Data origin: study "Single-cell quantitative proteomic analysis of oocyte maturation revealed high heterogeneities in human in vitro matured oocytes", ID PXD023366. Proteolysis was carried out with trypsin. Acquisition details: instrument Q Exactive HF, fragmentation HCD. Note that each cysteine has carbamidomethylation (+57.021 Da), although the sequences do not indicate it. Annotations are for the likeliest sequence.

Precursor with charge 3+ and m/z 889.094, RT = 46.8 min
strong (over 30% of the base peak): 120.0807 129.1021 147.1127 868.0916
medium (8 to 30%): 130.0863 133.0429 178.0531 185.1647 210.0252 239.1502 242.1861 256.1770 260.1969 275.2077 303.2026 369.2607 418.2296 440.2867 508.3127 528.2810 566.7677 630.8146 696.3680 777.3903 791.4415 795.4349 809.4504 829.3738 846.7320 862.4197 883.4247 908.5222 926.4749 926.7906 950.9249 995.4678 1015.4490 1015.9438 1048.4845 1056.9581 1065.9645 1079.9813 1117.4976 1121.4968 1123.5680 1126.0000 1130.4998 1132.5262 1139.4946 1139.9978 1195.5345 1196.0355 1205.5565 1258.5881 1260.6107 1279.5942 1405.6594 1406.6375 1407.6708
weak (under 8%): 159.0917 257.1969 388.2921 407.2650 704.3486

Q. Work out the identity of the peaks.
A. 147.1127 (y1), 275.2077 (y2), 388.2921 (y3), 1123.5680 (y9), 1260.6107 (y10), 630.8146 (y10++), 704.3486 (y11++), 1205.5565 (y20++), 256.1770 (b2), 696.3680 (b6), 795.4349 (b7), 926.4749 (b8), 1258.5881 (b11), 1405.6594 (b12), 829.3738 (b14++), 950.9249 (b16++), 1015.4490 (b17++), 1065.9645 (b18++), 1139.4946 (b19++), 1196.0355 (b20++), 129.1021 (y1-H2O), 130.0863 (y1-NH3), 257.1969 (y2-H2O), 239.1502 (b2-NH3), 120.0807 (b2-NH3++), 1056.9581 (b18-H2O++), 1130.4998 (b19-H2O++), 883.4247 (precursor-NH3+++), 242.1861 (LK internal), 133.0429 (imm(C(cam))), 1015.9438 (b17++ iso1), 1139.9978 (b19++ iso1)

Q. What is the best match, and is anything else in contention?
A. VRPEVDVMCTAFHDNEETFLKK, probability 0.99

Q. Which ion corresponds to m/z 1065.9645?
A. Ion: b18++. m/z: 1065.9645. Corresponds to the first 18 residues (VRPEVDVMCTAFHDNEET), charge 2+.